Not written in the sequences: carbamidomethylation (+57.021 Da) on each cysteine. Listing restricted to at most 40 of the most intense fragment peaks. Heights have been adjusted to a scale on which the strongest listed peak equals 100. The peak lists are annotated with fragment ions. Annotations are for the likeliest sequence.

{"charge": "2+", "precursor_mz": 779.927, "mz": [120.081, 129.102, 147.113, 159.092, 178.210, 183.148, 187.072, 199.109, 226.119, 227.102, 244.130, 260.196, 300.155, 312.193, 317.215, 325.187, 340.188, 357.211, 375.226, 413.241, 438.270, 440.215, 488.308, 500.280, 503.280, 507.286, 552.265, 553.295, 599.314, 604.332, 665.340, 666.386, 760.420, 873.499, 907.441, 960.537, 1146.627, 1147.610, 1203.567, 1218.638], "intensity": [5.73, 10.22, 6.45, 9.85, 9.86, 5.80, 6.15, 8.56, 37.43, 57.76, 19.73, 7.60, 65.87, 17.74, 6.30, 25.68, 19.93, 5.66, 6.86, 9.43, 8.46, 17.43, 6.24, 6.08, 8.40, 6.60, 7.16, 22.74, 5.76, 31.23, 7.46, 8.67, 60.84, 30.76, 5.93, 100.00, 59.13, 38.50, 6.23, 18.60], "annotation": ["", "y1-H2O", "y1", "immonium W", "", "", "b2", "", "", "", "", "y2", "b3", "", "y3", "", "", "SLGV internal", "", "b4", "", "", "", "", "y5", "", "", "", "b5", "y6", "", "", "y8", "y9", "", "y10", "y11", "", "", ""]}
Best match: ADLLWSLGVTGEGIK
Probability: 99%
PTMs: none
Formula: C71H115N17O22
Share of listed intensity explained: 53%
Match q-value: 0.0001
Protein: Membrane-bound transcription factor site-1 protease (LOC113494015, A0A7E5VIB2)
Position in protein: 192-206
Protein's organism: Trichoplusia ni
Precursor neutral mass: 1557.839 Da

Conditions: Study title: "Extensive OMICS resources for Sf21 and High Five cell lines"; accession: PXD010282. Species in the dataset: Spodoptera frugiperda and Trichoplusia ni. Sample details: strain: High Five; material: cells; extract: tryptic peptides, high pH reversed-phase prefractionated; method: MaxQuant Andromeda peak list, HCD FTMS. The peptides come from proteins digested with trypsin. These are deconvoluted peaks, so an ion of higher charge, the precursor included, can appear at its 1+ m/z.